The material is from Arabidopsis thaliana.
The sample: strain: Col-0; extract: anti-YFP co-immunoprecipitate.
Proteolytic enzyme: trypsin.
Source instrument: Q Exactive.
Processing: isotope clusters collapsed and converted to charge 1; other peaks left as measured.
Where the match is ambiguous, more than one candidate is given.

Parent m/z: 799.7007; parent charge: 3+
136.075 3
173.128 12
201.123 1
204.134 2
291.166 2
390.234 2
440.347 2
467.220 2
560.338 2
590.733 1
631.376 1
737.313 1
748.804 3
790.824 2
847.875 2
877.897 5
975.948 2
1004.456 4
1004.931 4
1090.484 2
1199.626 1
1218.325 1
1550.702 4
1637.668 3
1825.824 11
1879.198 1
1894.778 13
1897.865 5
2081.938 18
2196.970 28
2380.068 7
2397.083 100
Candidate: SIDGGAAAGFPESPEAAAEAGLVSGK + a calcium ion in place of two protons (+37.947 Da) (site open)
Assignment confidence: probable
Identified fragments:
- 2397.083: p
- 2196.970: y24
- 2081.938: y23
- 1894.778: b21
- 173.128: a2
- 1825.824: y19
- 877.897: y18 2+
- 1550.702: y16
- 1004.456: y22-NH3 2+
- 1637.668: b18
- 1090.484: y24-NH3 2+
- 204.134: y2
- 560.338: y6
- 390.234: y4
- 975.948: y21-NH3 2+
- 291.166: y3
- 1199.626: y13
- 201.123: b2
- 631.376: y7